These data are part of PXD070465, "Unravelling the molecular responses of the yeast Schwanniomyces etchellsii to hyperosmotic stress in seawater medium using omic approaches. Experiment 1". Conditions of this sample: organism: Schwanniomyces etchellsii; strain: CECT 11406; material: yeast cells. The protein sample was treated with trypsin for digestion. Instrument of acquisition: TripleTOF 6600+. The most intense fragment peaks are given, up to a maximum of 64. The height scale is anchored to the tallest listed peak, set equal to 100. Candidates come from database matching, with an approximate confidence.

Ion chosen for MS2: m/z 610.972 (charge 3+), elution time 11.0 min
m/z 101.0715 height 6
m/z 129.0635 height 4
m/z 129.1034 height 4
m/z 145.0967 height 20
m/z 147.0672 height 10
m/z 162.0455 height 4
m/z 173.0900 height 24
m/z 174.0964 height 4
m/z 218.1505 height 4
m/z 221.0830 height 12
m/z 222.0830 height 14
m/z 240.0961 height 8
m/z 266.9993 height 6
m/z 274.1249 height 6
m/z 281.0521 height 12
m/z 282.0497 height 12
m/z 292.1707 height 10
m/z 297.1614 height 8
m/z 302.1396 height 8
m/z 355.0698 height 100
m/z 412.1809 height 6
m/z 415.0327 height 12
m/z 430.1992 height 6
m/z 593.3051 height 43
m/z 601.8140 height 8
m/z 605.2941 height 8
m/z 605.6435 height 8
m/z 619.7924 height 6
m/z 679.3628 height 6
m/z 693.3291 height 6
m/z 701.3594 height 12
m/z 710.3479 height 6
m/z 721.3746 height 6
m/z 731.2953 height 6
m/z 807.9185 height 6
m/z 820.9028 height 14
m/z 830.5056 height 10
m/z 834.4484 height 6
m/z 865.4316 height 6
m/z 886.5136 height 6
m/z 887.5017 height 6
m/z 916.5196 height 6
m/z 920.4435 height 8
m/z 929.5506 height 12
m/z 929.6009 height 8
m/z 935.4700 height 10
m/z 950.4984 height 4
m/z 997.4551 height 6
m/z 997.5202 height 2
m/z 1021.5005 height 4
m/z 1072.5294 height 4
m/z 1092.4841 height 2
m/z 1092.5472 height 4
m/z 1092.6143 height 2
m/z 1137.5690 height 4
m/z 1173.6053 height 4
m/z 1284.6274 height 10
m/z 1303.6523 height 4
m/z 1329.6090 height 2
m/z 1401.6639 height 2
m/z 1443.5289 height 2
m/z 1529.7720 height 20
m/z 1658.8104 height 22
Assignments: 101.0715 imm(Q), 145.0967 a2, 173.0900 b2, 297.1614 y5^2+, 302.1396 b3, 412.1809 b4-H2O, 430.1992 b4, 593.3051 y5, 605.2941 p-NH3^3+, 619.7924 b11^2+, 701.3594 y12^2+, 721.3746 y6, 820.9028 y14-H2O^2+, 834.4484 y7, 865.4316 y15^2+, 997.4551 b9, 1092.5472 b10-H2O, 1173.6053 y10, 1284.6274 y11-H2O, 1529.7720 y13, 1658.8104 y14
Candidates, best first:
  TAEQVETHTLQPGYTR (prob. 99%)
Share of listed intensity explained: 40%
Backbone bonds with an ion: 8 of 15
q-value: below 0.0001
Measured neutral mass: 1829.894 Da
Stretches of unproven order: V5-E6, T7-T9, P12-R16